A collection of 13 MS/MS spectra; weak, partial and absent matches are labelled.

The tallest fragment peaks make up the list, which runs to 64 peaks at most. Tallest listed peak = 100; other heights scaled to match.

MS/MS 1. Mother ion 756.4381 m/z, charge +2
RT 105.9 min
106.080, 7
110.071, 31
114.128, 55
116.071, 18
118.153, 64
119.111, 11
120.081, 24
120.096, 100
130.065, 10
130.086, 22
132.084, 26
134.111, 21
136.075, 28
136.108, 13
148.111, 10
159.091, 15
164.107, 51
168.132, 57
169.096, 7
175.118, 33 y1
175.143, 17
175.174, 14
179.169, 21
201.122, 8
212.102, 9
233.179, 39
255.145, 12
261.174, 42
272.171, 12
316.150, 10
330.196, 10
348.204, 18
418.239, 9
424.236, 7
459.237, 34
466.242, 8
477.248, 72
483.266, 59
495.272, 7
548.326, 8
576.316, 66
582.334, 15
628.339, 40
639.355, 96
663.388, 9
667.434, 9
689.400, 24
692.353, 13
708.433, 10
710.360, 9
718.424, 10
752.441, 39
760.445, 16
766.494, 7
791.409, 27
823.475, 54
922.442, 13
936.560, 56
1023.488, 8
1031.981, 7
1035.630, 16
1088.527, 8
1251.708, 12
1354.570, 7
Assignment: M[Oxidation]ISEVLIVPKPNR, 45%; or M[Oxidation]ISEVLIVKPPNR, 10%; or other, 45%
Neutral mass: 1510.862 Da

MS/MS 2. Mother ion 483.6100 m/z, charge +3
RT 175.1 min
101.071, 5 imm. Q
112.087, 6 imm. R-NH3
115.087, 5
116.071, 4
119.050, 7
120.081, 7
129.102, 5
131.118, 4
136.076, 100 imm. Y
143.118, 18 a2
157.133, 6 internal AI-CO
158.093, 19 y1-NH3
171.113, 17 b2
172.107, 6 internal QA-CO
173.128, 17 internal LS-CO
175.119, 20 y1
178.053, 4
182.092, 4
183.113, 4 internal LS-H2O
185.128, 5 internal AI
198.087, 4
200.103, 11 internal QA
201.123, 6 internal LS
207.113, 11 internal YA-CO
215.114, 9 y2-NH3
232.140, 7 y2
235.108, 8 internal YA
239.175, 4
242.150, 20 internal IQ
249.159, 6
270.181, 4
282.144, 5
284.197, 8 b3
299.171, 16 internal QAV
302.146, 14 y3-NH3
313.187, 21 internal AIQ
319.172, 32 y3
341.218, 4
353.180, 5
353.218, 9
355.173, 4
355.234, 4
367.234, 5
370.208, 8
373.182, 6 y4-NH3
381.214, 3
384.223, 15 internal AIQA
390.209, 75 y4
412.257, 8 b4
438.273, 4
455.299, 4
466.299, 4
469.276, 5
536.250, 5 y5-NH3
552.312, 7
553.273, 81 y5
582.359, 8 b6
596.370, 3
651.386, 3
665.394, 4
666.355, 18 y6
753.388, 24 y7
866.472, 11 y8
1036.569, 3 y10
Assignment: VAIQAVLSLYASGR at M+1, 85%; or other, 15%
Cleavages seen: 11 of 13 | Neutral mass: 1447.808 Da (M+1 peak)

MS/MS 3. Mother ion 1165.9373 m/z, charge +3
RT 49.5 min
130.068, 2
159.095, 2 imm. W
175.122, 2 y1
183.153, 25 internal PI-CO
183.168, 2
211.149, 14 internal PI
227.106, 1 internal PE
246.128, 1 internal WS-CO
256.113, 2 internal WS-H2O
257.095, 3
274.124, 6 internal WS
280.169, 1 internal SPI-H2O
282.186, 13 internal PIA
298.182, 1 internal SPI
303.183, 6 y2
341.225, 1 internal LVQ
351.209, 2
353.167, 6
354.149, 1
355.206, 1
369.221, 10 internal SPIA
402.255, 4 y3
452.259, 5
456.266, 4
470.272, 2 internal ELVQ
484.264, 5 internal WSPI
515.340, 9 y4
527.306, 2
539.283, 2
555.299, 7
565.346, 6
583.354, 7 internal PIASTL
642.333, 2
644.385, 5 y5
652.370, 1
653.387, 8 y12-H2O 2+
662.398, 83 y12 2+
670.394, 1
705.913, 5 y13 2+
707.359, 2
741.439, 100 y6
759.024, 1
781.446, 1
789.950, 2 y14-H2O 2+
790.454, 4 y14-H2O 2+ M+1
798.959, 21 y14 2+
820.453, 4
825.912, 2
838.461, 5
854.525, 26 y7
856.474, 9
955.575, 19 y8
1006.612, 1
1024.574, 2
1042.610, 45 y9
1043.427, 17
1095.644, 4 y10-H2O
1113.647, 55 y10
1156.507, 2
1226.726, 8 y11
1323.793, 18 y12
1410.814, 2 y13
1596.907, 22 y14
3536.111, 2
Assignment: ADTQ[Deamidated]SKVHQLYETIQRWSPIASTLPELVQR, 30%; or ADTQSKVHQ[Deamidated]LYETIQRWSPIASTLPELVQR, 25%; or ADTQSKVHQLYETIQRWSPIASTLPELVQR at M+1, 20%; or ADTQSKVHQLYETIQ[Deamidated]RWSPIASTLPELVQR, 10%
Source protein: Dynactin subunit 2 (DCTN2, Q13561) | Position in protein: 303-332 | Neutral mass: 3494.790 Da

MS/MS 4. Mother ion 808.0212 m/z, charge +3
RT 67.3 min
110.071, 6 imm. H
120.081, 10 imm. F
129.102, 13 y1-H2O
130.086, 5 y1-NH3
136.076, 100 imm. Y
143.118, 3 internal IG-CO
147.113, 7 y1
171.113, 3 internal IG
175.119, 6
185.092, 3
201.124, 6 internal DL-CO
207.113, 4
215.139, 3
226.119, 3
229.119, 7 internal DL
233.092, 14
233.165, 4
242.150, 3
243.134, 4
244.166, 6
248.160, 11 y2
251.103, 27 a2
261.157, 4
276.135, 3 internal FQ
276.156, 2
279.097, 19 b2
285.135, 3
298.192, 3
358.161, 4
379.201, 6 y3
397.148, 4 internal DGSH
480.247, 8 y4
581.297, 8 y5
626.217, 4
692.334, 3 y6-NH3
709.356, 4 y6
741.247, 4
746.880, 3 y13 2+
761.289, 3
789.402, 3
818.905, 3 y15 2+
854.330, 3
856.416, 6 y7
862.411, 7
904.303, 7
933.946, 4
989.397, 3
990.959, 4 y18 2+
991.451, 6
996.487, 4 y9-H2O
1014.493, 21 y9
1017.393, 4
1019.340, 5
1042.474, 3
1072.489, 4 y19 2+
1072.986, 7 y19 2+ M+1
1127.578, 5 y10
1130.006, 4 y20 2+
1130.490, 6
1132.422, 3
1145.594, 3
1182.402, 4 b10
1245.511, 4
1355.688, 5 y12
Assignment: YDYDNDGSHDLIGTFQTTMTK, 99%
Precursor mass error: -0.5 ppm | Cleavages seen: 16 of 20 | Source protein: Copine-3 (CPNE3, O75131) | Position in protein: 215-235 | Neutral mass: 2421.042 Da

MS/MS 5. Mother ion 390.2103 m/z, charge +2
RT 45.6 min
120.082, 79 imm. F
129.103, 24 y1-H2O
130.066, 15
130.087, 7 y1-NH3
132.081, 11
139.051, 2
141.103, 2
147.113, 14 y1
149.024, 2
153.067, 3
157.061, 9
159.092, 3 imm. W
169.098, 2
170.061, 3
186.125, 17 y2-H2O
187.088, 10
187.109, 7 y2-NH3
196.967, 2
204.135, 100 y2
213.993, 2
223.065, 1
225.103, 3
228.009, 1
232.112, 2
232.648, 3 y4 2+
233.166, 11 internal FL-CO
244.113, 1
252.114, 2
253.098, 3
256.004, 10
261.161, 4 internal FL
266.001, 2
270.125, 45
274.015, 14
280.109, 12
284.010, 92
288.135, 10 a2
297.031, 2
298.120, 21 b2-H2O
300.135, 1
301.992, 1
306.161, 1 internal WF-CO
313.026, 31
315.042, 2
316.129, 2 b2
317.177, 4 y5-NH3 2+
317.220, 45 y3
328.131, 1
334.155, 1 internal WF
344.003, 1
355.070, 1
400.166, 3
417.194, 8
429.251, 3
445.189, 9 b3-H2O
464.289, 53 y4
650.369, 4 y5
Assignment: EWFLGK, 99%
Precursor mass error: +6.0 ppm | Cleavages seen: 5 of 5 | Neutral mass: 778.406 Da

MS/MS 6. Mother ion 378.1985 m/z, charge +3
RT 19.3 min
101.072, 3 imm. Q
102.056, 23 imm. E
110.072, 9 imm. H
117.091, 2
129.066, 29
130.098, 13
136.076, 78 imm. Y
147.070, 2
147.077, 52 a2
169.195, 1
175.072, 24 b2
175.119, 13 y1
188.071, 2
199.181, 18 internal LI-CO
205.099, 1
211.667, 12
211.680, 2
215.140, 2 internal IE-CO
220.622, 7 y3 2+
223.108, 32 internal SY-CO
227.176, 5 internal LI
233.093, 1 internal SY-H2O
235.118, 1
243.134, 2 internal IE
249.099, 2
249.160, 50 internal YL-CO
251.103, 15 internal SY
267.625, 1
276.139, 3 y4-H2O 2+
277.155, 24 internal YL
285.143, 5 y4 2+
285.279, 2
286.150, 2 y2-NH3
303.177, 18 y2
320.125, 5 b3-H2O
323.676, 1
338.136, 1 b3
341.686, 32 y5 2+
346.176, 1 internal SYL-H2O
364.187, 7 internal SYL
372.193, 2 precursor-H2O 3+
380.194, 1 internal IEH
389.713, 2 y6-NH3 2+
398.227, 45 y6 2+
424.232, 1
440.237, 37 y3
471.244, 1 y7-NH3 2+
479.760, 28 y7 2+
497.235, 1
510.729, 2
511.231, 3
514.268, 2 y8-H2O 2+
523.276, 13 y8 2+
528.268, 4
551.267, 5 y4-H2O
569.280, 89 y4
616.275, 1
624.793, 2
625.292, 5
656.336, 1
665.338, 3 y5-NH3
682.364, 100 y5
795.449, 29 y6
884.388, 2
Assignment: SSYLIEHQR, 70%; or SSYLIQ[Deamidated]HQR, 20%
Neutral mass: 1131.574 Da

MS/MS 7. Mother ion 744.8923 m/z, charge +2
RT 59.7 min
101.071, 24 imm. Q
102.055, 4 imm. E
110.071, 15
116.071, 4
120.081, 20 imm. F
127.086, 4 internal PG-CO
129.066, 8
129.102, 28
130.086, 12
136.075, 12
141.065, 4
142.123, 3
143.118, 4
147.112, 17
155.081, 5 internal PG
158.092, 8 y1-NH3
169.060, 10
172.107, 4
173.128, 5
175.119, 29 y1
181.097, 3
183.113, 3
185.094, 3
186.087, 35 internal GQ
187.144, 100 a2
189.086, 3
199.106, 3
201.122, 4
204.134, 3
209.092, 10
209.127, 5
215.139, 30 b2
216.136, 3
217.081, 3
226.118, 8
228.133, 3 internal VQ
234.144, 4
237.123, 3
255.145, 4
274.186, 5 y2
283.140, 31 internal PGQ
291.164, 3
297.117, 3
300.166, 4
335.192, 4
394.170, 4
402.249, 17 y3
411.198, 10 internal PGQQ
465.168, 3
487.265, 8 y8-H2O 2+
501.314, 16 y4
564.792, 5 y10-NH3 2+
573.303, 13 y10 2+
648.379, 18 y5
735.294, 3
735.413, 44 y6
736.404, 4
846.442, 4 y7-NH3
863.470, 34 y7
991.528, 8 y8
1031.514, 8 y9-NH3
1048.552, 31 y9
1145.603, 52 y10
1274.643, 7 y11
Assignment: TIEPGQQSFVQVR, 99%
Precursor mass error: -2.1 ppm | Cleavages seen: 11 of 12 | Source protein: Endoglin (ENG, P17813) | Position in protein: 466-478 | Neutral mass: 1487.770 Da

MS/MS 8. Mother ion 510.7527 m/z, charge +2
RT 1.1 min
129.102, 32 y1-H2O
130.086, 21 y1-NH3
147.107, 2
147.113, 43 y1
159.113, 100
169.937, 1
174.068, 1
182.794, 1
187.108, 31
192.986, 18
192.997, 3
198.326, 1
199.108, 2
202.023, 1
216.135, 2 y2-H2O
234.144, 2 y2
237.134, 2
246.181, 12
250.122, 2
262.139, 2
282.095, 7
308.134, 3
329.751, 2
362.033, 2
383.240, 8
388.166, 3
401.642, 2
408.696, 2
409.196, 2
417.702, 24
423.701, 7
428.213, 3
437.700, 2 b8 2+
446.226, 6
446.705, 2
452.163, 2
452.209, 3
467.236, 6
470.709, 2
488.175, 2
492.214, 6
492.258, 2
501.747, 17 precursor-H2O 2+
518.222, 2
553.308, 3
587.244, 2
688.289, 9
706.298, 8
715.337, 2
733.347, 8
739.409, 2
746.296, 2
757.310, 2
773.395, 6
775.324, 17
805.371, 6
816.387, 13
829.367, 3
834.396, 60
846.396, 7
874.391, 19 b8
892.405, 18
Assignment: EGTQSRQSK, 30%; or other, 70%
Neutral mass: 1019.491 Da

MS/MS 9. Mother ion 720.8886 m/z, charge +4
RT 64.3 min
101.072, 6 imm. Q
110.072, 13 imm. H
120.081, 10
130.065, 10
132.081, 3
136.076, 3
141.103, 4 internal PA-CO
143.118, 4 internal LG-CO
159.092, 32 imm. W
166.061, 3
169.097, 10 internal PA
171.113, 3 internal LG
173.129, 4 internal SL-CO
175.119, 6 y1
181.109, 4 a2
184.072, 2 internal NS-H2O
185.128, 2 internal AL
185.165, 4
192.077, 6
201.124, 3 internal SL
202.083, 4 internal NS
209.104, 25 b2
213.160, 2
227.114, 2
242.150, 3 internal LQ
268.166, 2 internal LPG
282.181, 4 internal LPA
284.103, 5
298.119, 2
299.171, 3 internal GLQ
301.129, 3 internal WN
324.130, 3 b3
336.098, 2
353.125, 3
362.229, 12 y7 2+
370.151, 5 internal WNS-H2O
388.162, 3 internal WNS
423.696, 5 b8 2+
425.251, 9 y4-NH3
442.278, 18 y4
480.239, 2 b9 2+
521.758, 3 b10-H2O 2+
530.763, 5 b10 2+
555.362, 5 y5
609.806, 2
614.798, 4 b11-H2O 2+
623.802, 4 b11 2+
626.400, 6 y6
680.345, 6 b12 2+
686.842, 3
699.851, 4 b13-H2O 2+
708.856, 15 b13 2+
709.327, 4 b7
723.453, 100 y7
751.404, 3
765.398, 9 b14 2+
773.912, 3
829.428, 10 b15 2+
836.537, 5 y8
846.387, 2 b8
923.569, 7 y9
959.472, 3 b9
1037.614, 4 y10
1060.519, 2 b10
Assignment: AHN[Deamidated]GSLQHLTWLGLQWNSLPALPGIR, 98%
Precursor mass error: +2.0 ppm | Cleavages seen: 19 of 25 | Neutral mass: 2879.525 Da

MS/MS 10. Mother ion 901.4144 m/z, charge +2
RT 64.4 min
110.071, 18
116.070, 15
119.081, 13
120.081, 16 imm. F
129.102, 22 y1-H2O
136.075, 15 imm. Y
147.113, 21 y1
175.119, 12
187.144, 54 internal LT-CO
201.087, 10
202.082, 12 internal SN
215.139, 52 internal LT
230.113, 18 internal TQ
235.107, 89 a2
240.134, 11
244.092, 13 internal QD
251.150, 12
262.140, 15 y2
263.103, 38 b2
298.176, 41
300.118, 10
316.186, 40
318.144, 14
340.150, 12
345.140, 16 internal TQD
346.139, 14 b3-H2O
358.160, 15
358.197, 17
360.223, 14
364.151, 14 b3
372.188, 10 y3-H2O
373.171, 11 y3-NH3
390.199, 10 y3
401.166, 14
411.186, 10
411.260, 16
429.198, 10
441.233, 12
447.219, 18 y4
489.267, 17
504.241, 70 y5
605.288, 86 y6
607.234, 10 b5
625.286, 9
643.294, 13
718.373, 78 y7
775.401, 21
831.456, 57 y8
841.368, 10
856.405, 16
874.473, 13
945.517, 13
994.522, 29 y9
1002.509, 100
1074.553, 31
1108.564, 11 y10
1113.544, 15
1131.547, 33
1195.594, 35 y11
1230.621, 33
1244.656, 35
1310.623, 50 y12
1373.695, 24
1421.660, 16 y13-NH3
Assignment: DFTQDSNYLLTGGQDK, 99%
Precursor mass error: -1.3 ppm | Cleavages seen: 14 of 15 | Source protein: Serine-threonine kinase receptor-associated protein (STRAP, Q9Y3F4) | Position in protein: 107-122 | Neutral mass: 1800.814 Da

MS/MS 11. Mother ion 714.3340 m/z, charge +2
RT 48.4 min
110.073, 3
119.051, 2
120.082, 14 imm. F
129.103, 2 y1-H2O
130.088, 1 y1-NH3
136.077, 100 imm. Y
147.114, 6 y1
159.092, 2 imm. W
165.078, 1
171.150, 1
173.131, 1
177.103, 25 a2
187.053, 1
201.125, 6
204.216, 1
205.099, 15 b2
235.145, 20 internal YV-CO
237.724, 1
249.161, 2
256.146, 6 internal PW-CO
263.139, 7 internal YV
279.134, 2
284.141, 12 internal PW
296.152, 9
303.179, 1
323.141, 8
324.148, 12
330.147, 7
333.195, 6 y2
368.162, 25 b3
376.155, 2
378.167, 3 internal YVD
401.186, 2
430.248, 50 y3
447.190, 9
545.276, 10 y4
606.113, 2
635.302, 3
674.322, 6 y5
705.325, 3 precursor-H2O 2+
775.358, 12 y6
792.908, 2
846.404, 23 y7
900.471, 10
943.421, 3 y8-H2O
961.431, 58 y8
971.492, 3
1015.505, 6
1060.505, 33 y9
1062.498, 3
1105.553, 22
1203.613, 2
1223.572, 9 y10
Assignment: GFYVDATEDPWK, 99%
Precursor mass error: +9.1 ppm | Cleavages seen: 10 of 11 | Source protein: S-formylglutathione hydrolase (ESD, P10768) | Position in protein: 104-115 | Neutral mass: 1426.653 Da

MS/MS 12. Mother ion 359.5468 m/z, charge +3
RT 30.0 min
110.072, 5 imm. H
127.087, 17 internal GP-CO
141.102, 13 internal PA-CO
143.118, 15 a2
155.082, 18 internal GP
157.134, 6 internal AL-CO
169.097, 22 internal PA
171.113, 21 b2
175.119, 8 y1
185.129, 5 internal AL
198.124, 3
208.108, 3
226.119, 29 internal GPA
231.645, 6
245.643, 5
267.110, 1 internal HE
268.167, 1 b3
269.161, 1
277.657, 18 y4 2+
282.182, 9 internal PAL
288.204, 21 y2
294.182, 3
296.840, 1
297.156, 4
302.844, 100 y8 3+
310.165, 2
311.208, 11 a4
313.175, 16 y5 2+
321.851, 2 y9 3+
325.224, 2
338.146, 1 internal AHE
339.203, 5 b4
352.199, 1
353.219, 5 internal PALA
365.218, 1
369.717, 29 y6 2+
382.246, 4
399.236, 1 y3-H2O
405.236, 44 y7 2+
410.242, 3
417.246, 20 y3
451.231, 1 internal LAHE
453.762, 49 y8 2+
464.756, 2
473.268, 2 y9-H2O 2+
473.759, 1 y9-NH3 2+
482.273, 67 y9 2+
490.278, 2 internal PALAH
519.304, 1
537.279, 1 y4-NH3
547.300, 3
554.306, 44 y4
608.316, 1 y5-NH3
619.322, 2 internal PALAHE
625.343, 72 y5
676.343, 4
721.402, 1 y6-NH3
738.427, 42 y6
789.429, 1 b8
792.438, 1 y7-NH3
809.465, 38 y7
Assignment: LGPALAHELR, 99%
Precursor mass error: +4.4 ppm | Cleavages seen: 9 of 9 | Source protein: Methanethiol oxidase (SELENBP1, Q13228) | Position in protein: 451-460 | Neutral mass: 1075.619 Da

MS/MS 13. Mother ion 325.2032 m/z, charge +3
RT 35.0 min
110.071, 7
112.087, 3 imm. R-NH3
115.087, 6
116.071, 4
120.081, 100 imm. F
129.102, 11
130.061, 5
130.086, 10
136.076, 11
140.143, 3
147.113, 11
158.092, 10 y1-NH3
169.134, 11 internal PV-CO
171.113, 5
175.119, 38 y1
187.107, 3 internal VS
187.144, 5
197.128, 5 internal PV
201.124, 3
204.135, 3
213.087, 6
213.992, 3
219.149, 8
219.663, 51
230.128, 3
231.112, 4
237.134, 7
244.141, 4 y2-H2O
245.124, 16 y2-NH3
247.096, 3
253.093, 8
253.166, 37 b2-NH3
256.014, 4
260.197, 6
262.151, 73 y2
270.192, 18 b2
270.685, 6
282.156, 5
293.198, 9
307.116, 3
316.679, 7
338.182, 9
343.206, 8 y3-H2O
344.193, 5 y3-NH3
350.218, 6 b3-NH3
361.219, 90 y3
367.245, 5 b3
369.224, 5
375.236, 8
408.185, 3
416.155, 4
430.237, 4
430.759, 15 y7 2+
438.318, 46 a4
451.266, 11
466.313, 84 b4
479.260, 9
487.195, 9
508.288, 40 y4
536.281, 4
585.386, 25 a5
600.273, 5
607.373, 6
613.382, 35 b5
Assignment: IRPVFVSR, 99%
Precursor mass error: +0.9 ppm | Cleavages seen: 7 of 7 | Source protein: Lysophosphatidylcholine acyltransferase 1 (LPCAT1, Q8NF37) | Position in protein: 170-177 | Neutral mass: 972.588 Da

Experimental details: Source organism: Homo sapiens. These are HCD spectra.